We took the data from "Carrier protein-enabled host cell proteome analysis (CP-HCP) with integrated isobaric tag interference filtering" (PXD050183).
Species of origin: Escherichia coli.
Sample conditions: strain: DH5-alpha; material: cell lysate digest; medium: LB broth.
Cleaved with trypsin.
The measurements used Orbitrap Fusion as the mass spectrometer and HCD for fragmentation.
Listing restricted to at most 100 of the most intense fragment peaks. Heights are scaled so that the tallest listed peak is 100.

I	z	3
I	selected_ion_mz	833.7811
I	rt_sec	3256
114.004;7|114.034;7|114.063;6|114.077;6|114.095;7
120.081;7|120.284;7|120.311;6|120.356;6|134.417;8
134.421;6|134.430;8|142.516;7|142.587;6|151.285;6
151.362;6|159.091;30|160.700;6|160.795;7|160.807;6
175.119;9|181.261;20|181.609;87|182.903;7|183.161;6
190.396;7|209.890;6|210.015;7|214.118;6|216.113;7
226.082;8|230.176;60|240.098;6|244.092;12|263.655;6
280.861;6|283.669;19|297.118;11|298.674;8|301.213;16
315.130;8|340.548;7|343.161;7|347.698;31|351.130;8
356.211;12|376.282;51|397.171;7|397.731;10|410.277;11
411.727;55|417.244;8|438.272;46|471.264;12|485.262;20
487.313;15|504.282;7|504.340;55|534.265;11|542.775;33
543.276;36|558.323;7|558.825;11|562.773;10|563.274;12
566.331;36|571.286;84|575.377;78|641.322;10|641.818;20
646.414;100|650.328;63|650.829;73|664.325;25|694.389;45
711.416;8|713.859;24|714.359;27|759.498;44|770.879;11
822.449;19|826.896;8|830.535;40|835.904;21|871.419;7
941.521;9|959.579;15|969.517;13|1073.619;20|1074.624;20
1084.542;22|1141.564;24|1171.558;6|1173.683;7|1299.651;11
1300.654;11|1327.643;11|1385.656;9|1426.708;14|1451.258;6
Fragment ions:
376.28 → y1 +K(tmt)
504.34 → y2 +Q
575.38 → y3 +A
646.41 → y4 +A
759.50 → y5 +L
830.54 → y6 +A
959.58 → y7 +E
1073.62 → y8 +N
301.21 → b1 +(tmt)-A
438.27 → b2 +H
566.33 → b3 +Q
283.67 → b3++
694.39 → b4 +Q
347.70 → b4++
822.45 → b5 +Q
411.73 → b5++
969.52 → b6 +F
485.26 → b6++
1084.54 → b7 +D
542.78 → b7++
1141.56 → b8 +G
571.29 → b8++
1327.64 → b9 +W
664.33 → b9++
1426.71 → b10 +V
713.86 → b10++
770.88 → b11++ +N
487.31 → y2-NH3
534.27 → b7-NH3++
562.77 → b8-NH3++
826.90 → b12-NH3++
410.28 → a2
941.52 → a6
1299.65 → a9
226.08 → internal NE-H2O
244.09 → internal NE
315.13 → internal NEA
343.16 → internal VNE
120.08 → imm. F
159.09 → imm. W
543.28 → b7++ isotope
563.27 → b8-NH3++ isotope
714.36 → b10++ isotope
1074.62 → y8 isotope
1300.65 → a9 isotope
Best hit: (tmt)-AHQQQFDGWVNEALAAQK(tmt)
Estimated confidence: secure, 99%
PTMs: a TMT 6/10/11-plex tag on the N-terminus and a TMT 6/10/11-plex tag on K18
Molecular formula: C106[13C]8H173N29[15N]2O32
Share of listed intensity explained: 63%
From protein: Glycine betaine/proline betaine-binding periplasmic protein (proX, P0AFM3)
Precursor neutral mass: 2498.321 Da
Order not fixed by the main ion series: none